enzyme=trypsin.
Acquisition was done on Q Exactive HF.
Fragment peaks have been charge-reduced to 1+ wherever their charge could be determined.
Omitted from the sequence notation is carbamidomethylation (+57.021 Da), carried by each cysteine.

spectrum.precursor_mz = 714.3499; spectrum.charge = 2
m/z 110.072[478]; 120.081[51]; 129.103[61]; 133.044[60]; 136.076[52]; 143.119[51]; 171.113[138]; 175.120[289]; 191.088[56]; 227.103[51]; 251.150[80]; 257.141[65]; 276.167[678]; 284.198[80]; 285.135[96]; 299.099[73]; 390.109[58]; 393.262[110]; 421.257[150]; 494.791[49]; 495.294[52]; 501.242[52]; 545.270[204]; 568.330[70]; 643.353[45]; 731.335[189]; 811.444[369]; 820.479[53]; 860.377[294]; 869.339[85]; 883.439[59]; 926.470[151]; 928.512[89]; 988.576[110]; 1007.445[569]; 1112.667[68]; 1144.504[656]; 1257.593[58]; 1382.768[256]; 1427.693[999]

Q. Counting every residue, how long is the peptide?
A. The peptide has 13 residues.

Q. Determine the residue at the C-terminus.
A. R (arginine).

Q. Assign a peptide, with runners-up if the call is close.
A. VAIHFEGEPGDTR
Reliability: secure

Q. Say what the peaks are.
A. 110.072 [imm(H)] | 120.081 [imm(F)] | 143.119 [a2] | 171.113 [b2] | 175.120 [y1] | 227.103 [int(EP)] | 251.150 [int(IH)] | 257.141 [int(HF-CO)] | 276.167 [y2] | 284.198 [b3] | 285.135 [int(HF)] | 393.262 [a4] | 421.257 [b4] | 545.270 [y5] | 568.330 [b5] | 731.335 [y7] | 860.377 [y8] | 883.439 [b8] | 1007.445 [y9] | 1144.504 [y10] | 1257.593 [y11] | 1427.693 [prec]

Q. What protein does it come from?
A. Acetyl-coenzyme A synthetase (acsA2, A0ABY3Z215), residues 112 to 124.

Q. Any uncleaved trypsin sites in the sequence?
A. None were missed.